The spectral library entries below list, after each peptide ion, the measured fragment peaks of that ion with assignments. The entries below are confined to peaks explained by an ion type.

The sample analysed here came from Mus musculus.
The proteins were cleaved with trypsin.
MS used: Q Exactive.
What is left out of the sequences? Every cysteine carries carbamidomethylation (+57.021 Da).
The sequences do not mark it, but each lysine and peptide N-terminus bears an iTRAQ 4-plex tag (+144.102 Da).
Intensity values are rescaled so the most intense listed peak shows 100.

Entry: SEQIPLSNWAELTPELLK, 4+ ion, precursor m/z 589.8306
145.109	13	cleaved tag
159.092	32	Imm-W
183.149	18	internal IP-CO
199.108	20	internal TP
211.144	11	internal IP
215.139	7	internal LT
227.102	50	internal PE
291.215	60	y1+
340.186	26	internal PEL
361.184	9	b2+
372.243	36	y5++
404.299	59	y2+
412.218	6	internal PLSN
461.247	9	a3+
489.242	92	b3+
517.383	46	y3+
602.327	94	b4+
628.416	7	y4-H2O+
646.428	22	y4+
743.479	100	y5+
812.463	9	b6+
844.526	8	y6+
1013.537	15	b8+
Estimated probability: 0.99

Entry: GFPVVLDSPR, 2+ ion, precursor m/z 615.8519
120.081	31	Imm-F
145.108	86	cleaved tag
158.093	15	y1-NH3+
174.134	13	a1+
175.119	100	y1+
202.130	37	b1+
255.145	24	y2-NH3+
272.171	16	y2+
321.204	38	a2+
349.199	36	b2+
359.203	74	y3+
545.320	22	b4+
587.315	15	y5+
644.391	16	b5+
686.383	21	y6+
785.454	14	y7+
882.505	90	y8+
1029.571	16	y9+
Estimated probability: 0.99

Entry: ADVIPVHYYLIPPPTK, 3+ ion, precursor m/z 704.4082
110.071	100	Imm-H
136.076	23	Imm-Y
145.108	33	cleaved tag
291.215	63	y1+
293.688	15	y4++
430.240	44	b3+
438.757	97	b7++
489.316	50	y3+
520.289	45	b8++
543.327	62	b4+
586.369	85	y4+
601.821	18	b9++
683.421	64	y5+
739.448	54	b6+
Estimated probability: 0.99